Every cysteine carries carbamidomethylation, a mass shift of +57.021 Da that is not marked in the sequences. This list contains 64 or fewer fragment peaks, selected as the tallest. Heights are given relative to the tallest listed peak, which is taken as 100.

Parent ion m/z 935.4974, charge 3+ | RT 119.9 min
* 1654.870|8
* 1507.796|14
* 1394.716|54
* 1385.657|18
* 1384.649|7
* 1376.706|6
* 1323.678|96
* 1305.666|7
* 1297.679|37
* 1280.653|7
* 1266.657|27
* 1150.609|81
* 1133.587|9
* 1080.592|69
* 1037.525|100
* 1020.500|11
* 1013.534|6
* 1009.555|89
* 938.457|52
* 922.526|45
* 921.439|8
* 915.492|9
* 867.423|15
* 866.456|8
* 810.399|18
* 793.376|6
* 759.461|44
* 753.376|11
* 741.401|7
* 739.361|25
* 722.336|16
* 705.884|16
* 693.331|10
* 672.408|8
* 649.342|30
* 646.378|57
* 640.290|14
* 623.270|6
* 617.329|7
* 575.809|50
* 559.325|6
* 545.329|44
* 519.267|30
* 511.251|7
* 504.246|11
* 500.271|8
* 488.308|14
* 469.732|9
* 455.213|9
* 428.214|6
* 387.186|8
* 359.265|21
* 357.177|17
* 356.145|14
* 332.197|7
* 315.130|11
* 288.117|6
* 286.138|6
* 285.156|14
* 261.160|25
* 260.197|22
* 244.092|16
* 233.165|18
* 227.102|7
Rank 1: LGNPEEVAGAVLFLAGDAASYITGEVLK
Posterior probability: 0.99
PTMs: none | Elemental formula: C127H202N30O41 | Theoretical neutral mass: 2803.4644 Da | Share of listed intensity explained: 82% | Protein match: 3-oxoacyl-[acyl-carrier-protein] reductase (fabG, Q1D341) | Protein positions: 215-242 | Measured neutral mass: 2803.470 Da
Marked peaks: 1037.525 b11; 1323.678 y13; 1009.555 y9; 1150.609 b12; 1080.592 y10; 646.378 y6; 1394.716 y14; 938.457 b10; 922.526 y8; 759.461 y7; 545.329 y5; 1297.679 b13; 1266.657 y12; 739.361 b7; 261.160 internal LF; 260.197 y2; 359.265 y3; 810.399 b8; 233.165 internal LF-CO; 357.177 internal EVAG; 722.336 b7-NH3; 244.092 internal AGD; 867.423 b9; 356.145 internal PEE; 640.290 b6; 1507.796 y15; 285.156 b3; 488.308 y4; 1020.500 b11-NH3; 315.130 internal AGDA; 1133.587 b12-NH3; 455.213 internal PEEV; 1654.870 y16; 921.439 b10-NH3; 387.186 internal TGEV; 1305.666 y13-H2O; 227.102 internal PE; 511.251 b5; 332.197 internal FLA; 1280.653 b13-NH3; 623.270 b6-NH3; 288.117 internal TGE; 793.376 b8-NH3; 286.138 internal GEV; 1376.706 y14-H2O

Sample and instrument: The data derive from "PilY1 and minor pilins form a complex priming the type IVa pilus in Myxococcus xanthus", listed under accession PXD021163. Organism of origin: Myxococcus xanthus DK 1622. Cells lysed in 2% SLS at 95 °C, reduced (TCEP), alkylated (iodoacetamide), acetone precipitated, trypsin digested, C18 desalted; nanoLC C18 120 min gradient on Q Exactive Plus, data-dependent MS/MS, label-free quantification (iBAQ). Conditions of this sample: strain: DK1622 derivative. Cleavage enzyme: trypsin.